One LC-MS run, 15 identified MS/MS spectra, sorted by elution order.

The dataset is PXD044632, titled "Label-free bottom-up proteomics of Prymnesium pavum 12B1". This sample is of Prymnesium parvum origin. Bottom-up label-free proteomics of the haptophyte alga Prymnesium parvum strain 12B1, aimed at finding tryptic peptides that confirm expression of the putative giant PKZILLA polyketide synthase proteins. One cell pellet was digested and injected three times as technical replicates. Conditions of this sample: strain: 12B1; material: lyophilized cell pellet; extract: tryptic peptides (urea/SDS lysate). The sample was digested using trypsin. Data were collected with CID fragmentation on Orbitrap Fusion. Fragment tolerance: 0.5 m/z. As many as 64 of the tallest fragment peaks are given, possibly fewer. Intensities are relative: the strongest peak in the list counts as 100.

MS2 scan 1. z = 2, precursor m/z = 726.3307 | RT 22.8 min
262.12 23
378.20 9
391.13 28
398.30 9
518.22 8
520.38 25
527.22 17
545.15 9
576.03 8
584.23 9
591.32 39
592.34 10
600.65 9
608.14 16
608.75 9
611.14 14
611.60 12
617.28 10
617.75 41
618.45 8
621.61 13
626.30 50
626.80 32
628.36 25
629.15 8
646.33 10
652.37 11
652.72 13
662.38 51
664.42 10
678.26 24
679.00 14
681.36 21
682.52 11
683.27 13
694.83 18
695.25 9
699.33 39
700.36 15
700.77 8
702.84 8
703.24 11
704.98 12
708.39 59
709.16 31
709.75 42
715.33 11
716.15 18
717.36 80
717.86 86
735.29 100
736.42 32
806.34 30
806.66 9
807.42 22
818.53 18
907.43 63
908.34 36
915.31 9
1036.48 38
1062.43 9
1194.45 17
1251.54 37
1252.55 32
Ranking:
- TVGGTETAGSAEESR	99%
Explained peaks: 262.12 [y2]; 391.13 [y3]; 520.38 [y4]; 591.32 [y5]; 678.26 [y6]; 735.29 [y7]; 806.34 [y8]; 907.43 [y9]; 1036.48 [y10]; 1194.45 [y12]; 1251.54 [y13]; 626.30 [y13^2+]; 545.15 [b6]; 646.33 [b7]; 527.22 [b6-H2O]; 628.36 [b7-H2O]; 699.33 [b8-H2O]; 592.34 [y5 isotope]; 700.36 [b8-H2O isotope]; 736.42 [y7 isotope]; 908.34 [y9 isotope]; 1252.55 [y13 isotope]

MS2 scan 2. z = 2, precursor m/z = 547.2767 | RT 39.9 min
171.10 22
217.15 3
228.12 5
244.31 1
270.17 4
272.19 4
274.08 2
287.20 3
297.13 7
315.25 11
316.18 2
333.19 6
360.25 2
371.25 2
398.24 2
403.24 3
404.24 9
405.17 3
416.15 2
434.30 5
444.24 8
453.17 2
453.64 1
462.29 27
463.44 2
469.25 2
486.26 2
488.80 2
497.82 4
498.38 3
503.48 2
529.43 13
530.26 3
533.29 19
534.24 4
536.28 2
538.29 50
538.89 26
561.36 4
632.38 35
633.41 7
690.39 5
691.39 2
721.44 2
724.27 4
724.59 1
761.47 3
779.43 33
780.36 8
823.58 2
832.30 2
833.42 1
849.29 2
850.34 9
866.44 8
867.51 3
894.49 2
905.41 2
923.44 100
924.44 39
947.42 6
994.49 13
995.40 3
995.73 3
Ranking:
- VAGSFVEAGEK	99%
Explained peaks: 333.19 [y3]; 404.24 [y4]; 533.29 [y5]; 632.38 [y6]; 779.43 [y7]; 866.44 [y8]; 923.44 [y9]; 994.49 [y10]; 497.82 [y10^2+]; 171.10 [b2]; 228.12 [b3]; 315.25 [b4]; 462.29 [b5]; 561.36 [b6]; 690.39 [b7]; 947.42 [b10]; 297.13 [b4-H2O]; 444.24 [b5-H2O]; 287.20 [a4]; 538.29 [parent-H2O^2+]; 405.17 [y4 isotope]; 463.44 [b5 isotope]; 534.24 [y5 isotope]; 633.41 [y6 isotope]; 691.39 [b7 isotope]; 780.36 [y7 isotope]; 867.51 [y8 isotope]; 924.44 [y9 isotope]; 995.40 [y10 isotope]

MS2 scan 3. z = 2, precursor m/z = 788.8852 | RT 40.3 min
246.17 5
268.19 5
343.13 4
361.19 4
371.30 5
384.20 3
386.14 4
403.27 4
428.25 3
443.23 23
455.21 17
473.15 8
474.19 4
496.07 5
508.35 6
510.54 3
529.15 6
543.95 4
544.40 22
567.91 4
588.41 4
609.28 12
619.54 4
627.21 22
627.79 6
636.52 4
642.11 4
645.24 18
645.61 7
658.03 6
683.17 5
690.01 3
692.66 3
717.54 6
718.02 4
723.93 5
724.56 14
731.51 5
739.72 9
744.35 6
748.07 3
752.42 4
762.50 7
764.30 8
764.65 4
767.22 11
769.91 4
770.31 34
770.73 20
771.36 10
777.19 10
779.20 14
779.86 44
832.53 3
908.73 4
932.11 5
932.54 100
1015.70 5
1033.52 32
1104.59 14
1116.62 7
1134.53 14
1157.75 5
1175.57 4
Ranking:
- AAASTAATPAGYTPGGGR	90%
Explained peaks: 443.23 [y5]; 764.30 [y8]; 932.54 [y10]; 1033.52 [y11]; 1104.59 [y12]; 1175.57 [y13]; 588.41 [y13^2+]; 718.02 [y16^2+]; 473.15 [b6]; 645.24 [b8]; 1134.53 [b13]; 384.20 [b5-H2O]; 455.21 [b6-H2O]; 627.21 [b8-H2O]; 724.56 [b9-H2O]; 1116.62 [b13-H2O]; 544.40 [y6 or b7]; 779.86 [parent-H2O^2+]

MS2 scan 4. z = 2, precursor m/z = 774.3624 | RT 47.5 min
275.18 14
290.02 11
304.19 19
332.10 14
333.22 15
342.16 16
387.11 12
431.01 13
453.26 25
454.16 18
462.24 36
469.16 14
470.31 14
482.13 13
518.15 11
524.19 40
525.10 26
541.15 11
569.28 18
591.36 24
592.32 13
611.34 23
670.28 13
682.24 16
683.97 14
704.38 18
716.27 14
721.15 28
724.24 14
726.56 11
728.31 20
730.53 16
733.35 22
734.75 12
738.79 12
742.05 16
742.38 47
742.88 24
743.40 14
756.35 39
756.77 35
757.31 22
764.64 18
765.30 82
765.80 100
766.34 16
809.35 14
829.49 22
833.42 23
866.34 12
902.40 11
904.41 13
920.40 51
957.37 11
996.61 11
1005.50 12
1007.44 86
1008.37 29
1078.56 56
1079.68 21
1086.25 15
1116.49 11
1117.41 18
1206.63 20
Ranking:
- QAAAQASSELESAER	99%
Explained peaks: 304.19 [y2]; 462.24 [y4]; 591.36 [y5]; 704.38 [y6]; 833.42 [y7]; 920.40 [y8]; 1007.44 [y9]; 1078.56 [y10]; 1206.63 [y11]; 342.16 [b4]; 541.15 [b6]; 902.40 [y8-H2O]; 453.26 [b5-NH3]; 524.19 [b6-NH3]; 611.34 [b7-NH3]; 765.80 [parent-H2O^2+]; 1008.37 [y9 isotope]; 1079.68 [y10 isotope]

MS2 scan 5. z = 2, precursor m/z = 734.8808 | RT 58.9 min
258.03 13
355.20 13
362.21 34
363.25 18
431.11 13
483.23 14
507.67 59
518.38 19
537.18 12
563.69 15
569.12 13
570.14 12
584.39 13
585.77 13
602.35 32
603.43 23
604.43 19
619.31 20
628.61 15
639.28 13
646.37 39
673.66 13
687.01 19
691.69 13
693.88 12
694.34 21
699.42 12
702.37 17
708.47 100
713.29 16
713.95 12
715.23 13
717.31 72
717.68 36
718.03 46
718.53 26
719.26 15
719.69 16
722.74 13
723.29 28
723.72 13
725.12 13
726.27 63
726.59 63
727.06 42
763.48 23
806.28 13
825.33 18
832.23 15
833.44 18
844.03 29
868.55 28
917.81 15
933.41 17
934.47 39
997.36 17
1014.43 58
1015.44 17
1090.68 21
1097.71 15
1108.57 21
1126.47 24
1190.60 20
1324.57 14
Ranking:
- STLAYTVSGAGVSQK	99%
Explained peaks: 362.21 [y3]; 518.38 [y5]; 646.37 [y7]; 832.23 [y9]; 933.41 [y10]; 584.39 [y12^2+]; 691.69 [y14^2+]; 355.20 [b4-H2O]; 619.31 [b6-H2O]; 726.27 [parent-H2O^2+]

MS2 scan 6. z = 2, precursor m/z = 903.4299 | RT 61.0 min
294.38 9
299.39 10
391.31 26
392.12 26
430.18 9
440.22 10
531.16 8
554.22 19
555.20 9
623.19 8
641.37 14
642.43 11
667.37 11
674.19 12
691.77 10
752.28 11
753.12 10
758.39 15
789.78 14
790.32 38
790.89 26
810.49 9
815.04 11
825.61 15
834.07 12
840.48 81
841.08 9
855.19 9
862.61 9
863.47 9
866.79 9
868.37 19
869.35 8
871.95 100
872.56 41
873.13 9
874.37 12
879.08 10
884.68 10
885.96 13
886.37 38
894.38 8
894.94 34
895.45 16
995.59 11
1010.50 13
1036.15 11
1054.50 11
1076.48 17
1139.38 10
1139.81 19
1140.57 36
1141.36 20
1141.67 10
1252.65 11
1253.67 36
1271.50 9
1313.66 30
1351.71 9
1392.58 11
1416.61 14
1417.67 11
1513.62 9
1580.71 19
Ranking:
- NIYYISGEDKESLM[Oxidation]K	90%
Explained peaks: 294.38 [y2]; 623.19 [y5]; 995.59 [y8]; 1139.81 [y10]; 1252.65 [y11]; 790.32 [y13^2+]; 391.31 [b3]; 554.22 [b4]; 667.37 [b5]; 894.38 [parent-H2O^2+]

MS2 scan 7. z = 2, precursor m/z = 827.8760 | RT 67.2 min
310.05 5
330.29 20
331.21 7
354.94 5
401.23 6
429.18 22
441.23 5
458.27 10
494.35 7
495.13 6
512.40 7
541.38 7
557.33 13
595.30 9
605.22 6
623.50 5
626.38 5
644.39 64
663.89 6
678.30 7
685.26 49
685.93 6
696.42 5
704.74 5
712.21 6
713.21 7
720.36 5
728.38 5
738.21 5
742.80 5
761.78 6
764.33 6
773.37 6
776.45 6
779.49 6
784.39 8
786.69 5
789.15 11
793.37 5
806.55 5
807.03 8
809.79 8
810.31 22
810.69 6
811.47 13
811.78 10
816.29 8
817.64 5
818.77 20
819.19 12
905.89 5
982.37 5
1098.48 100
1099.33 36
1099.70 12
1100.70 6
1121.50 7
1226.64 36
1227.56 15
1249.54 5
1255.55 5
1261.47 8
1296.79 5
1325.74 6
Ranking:
- SELVQPQC[Carbamidomethyl]FATSC[Carbamidomethyl]K	99%
Explained peaks: 713.21 [y6]; 1098.48 [y9]; 1226.64 [y10]; 1325.74 [y11]; 784.39 [y13^2+]; 330.29 [b3]; 429.18 [b4]; 557.33 [b5]; 1261.47 [b11]; 696.42 [y6-NH3]; 764.33 [b7-H2O]; 401.23 [a4]; 626.38 [a6]; 818.77 [parent-H2O^2+]; 1099.33 [y9 isotope]; 1227.56 [y10 isotope]

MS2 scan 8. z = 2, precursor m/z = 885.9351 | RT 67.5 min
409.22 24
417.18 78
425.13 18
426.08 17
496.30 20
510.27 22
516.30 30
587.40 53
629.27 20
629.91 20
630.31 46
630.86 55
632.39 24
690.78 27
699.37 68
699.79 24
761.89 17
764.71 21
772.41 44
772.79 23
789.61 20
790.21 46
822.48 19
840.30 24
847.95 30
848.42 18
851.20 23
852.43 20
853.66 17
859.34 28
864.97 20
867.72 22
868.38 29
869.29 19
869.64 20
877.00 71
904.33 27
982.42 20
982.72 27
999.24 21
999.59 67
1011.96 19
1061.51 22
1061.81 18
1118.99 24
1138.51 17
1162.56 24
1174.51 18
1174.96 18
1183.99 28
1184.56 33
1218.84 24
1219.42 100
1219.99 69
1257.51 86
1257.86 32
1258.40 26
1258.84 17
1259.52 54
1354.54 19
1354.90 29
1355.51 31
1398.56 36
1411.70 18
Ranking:
- ANESEQLNLGQAVGNAR	90%
Explained peaks: 417.18 [y4]; 516.30 [y5]; 587.40 [y6]; 999.59 [y10]; 1184.56 [b11]; 1411.70 [b14]; 868.38 [b8-H2O]; 772.41 [y8 or b7]; 877.00 [parent-H2O^2+]; 869.29 [b8-H2O isotope]

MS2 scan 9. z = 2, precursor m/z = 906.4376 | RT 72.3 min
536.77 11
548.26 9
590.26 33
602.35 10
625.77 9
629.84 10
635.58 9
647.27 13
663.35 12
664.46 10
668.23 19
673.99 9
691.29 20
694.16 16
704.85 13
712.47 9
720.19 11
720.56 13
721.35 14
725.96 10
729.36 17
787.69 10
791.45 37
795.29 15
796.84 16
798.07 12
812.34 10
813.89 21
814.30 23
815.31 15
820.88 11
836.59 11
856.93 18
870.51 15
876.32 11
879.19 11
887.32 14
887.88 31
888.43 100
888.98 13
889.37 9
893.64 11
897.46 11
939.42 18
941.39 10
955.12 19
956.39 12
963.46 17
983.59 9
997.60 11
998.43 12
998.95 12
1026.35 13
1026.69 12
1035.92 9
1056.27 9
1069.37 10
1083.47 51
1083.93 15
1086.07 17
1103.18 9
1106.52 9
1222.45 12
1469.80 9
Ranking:
- VAATDSALGSTFTSAEQR	90%
Explained peaks: 590.26 [y5]; 691.29 [y6]; 939.42 [y8]; 1026.35 [y9]; 1083.47 [y10]; 1469.80 [y14]; 856.93 [y17^2+]; 729.36 [b8]; 956.39 [b11-H2O]; 897.46 [parent-H2O^2+]

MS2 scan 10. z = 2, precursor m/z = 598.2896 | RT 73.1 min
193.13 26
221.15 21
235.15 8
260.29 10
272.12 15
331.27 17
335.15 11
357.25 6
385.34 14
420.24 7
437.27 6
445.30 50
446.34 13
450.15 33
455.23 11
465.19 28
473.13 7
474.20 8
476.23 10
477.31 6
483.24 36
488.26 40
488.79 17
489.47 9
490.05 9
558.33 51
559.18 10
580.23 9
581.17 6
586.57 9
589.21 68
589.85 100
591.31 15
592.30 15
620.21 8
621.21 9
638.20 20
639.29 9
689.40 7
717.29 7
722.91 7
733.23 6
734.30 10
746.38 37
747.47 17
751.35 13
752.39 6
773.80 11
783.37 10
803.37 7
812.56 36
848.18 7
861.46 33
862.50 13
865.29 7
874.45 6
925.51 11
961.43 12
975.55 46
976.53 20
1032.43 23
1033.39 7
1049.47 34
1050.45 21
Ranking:
- GYNDGMLNAIK	99%
Explained peaks: 260.29 [y2]; 331.27 [y3]; 445.30 [y4]; 558.33 [y5]; 689.40 [y6]; 746.38 [y7]; 861.46 [y8]; 975.55 [y9]; 488.26 [y9^2+]; 221.15 [b2]; 335.15 [b3]; 450.15 [b4]; 638.20 [b6]; 751.35 [b7]; 865.29 [b8]; 1049.47 [b10]; 620.21 [b6-H2O]; 621.21 [b6-NH3]; 733.23 [b7-H2O]; 734.30 [b7-NH3]; 848.18 [b8-NH3]; 1032.43 [b10-NH3]; 193.13 [a2]; 589.21 [parent-H2O^2+]; 446.34 [y4 isotope]; 559.18 [y5 isotope]; 639.29 [b6 isotope]; 747.47 [y7 isotope]; 752.39 [b7 isotope]; 862.50 [y8 isotope]; 976.53 [y9 isotope]; 1033.39 [b10-NH3 isotope]; 1050.45 [b10 isotope]

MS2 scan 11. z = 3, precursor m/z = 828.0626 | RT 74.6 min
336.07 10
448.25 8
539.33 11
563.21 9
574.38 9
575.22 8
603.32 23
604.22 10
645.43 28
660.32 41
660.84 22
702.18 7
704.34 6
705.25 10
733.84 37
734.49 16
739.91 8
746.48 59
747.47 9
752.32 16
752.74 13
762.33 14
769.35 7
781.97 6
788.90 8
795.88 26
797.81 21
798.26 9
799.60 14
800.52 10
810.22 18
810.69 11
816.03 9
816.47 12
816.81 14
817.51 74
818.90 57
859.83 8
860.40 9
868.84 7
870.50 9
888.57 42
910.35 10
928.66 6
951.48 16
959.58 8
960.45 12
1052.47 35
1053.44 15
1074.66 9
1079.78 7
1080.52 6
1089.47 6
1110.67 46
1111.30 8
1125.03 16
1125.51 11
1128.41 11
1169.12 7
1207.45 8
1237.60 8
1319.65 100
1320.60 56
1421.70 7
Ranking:
- VYSNVTGEHSYNGDAAATANLLSK	99%
Explained peaks: 574.38 [y5]; 645.43 [y6]; 746.48 [y7]; 817.51 [y8]; 888.57 [y9]; 959.58 [y10]; 816.81 [y16^2+]; 960.45 [y19^2+]; 1110.67 [y22^2+]; 563.21 [b5]; 1237.60 [b11]; 762.33 [b14^2+]; 797.81 [b15^2+]; 868.84 [b17^2+]; 1125.03 [b22^2+]; 799.60 [y8-H2O]; 870.50 [y9-H2O]; 951.48 [y19-H2O^2+]; 704.34 [b7-NH3]; 788.90 [b15-H2O^2+]; 859.83 [b17-H2O^2+]; 705.25 [y14^2+ or b13^2+]; 910.35 [y18^2+ or b18-H2O^2+]; 1074.66 [y11 or b10]; 747.47 [y7 isotope]

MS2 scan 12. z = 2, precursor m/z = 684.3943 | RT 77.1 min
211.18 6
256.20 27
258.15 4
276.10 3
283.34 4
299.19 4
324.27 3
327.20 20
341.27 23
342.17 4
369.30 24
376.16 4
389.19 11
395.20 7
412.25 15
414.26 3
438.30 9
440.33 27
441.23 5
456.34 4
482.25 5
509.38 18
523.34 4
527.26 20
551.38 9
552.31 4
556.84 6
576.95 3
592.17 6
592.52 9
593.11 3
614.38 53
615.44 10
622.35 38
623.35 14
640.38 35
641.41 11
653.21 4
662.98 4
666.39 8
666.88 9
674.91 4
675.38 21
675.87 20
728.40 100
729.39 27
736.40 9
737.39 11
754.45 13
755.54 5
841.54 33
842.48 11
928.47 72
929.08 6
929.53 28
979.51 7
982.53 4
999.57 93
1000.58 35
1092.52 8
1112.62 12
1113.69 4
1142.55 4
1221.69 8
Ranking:
- LAAIASINPQLEK	99%
Explained peaks: 276.10 [y2]; 389.19 [y3]; 614.38 [y5]; 728.40 [y6]; 841.54 [y7]; 928.47 [y8]; 999.57 [y9]; 1112.62 [y10]; 556.84 [y10^2+]; 592.52 [y11^2+]; 256.20 [b3]; 369.30 [b4]; 440.33 [b5]; 527.26 [b6]; 640.38 [b7]; 754.45 [b8]; 979.51 [b10]; 1092.52 [b11]; 1221.69 [b12]; 258.15 [y2-H2O]; 982.53 [y9-NH3]; 509.38 [b6-H2O]; 622.35 [b7-H2O]; 736.40 [b8-H2O]; 737.39 [b8-NH3]; 341.27 [a4]; 412.25 [a5]; 675.38 [parent-H2O^2+]; 441.23 [b5 isotope]; 615.44 [y5 isotope]; 623.35 [b7-H2O isotope]; 641.41 [b7 isotope]; 729.39 [y6 isotope]; 755.54 [b8 isotope]; 842.48 [y7 isotope]; 1000.58 [y9 isotope]; 1113.69 [y10 isotope]

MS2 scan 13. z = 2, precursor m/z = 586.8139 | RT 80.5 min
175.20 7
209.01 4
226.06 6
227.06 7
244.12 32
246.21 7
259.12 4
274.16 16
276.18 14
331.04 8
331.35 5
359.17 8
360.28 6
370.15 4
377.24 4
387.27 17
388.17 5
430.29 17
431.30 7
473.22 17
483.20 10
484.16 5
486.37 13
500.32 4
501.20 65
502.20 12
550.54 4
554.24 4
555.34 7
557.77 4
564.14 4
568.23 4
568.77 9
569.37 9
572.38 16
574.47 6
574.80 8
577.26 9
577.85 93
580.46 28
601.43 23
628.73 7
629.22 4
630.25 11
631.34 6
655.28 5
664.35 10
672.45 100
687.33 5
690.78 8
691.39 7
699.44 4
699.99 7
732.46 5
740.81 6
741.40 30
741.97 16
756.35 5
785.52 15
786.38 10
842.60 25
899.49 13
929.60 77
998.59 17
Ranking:
- DQSGIADVLVR	99%
Explained peaks: 175.20 [y1]; 274.16 [y2]; 387.27 [y3]; 486.37 [y4]; 601.43 [y5]; 672.45 [y6]; 785.52 [y7]; 842.60 [y8]; 929.60 [y9]; 244.12 [b2]; 331.04 [b3]; 388.17 [b4]; 501.20 [b5]; 572.38 [b6]; 687.33 [b7]; 899.49 [b9]; 998.59 [b10]; 226.06 [b2-H2O]; 227.06 [b2-NH3]; 370.15 [b4-H2O]; 483.20 [b5-H2O]; 554.24 [b6-H2O]; 555.34 [b6-NH3]; 577.85 [parent-H2O^2+]; 502.20 [b5 isotope]

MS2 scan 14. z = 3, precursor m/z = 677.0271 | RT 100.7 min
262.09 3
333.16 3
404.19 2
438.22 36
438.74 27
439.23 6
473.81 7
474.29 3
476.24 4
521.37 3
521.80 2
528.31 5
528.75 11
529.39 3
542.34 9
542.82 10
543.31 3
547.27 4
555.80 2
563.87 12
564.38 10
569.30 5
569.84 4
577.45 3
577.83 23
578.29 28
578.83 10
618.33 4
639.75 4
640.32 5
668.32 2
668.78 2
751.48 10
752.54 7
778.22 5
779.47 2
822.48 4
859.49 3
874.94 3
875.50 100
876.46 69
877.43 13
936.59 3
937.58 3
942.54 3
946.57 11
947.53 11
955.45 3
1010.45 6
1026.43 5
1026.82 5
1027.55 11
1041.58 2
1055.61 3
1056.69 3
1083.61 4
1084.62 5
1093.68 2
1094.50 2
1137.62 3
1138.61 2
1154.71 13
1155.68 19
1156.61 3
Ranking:
- AKLPELVANFAPC[Carbamidomethyl]AATLDK	99%
Explained peaks: 262.09 [y2]; 476.24 [y4]; 618.33 [y6]; 875.50 [y8]; 438.22 [y8^2+]; 946.57 [y9]; 473.81 [y9^2+]; 1093.68 [y10]; 751.48 [b7]; 822.48 [b8]; 936.59 [b9]; 1083.61 [b10]; 542.34 [b10^2+]; 1154.71 [b11]; 578.29 [b11^2+]; 521.37 [b5-H2O]; 876.46 [y8 isotope]; 1094.50 [y10 isotope]

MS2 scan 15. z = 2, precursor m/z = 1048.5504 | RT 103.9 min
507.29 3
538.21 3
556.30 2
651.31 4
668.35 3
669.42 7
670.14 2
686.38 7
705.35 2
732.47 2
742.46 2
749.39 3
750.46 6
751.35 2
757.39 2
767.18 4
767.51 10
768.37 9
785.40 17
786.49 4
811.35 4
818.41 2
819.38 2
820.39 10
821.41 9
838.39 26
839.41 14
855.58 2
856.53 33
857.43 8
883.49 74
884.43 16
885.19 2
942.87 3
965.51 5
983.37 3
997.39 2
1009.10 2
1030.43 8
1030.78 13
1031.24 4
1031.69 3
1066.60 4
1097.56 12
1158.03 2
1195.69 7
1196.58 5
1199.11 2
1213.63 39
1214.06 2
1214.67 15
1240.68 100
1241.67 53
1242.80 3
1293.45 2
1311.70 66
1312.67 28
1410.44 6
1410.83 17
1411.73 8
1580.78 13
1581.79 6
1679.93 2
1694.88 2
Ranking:
- NGASSVGLVAPLFPPDAVAGEK	90%
Explained peaks: 883.49 [y9]; 1030.43 [y10]; 1240.68 [y12]; 1311.70 [y13]; 1410.83 [y14]; 1580.78 [y16]; 1679.93 [y17]; 686.38 [b8]; 785.40 [b9]; 856.53 [b10]; 1066.60 [b12]; 1213.63 [b13]; 668.35 [b8-H2O]; 669.42 [b8-NH3]; 767.51 [b9-H2O]; 838.39 [b10-H2O]; 1195.69 [b13-H2O]; 757.39 [a9]; 857.43 [b10 isotope]; 884.43 [y9 isotope]; 1241.67 [y12 isotope]; 1312.67 [y13 isotope]; 1411.73 [y14 isotope]; 1581.79 [y16 isotope]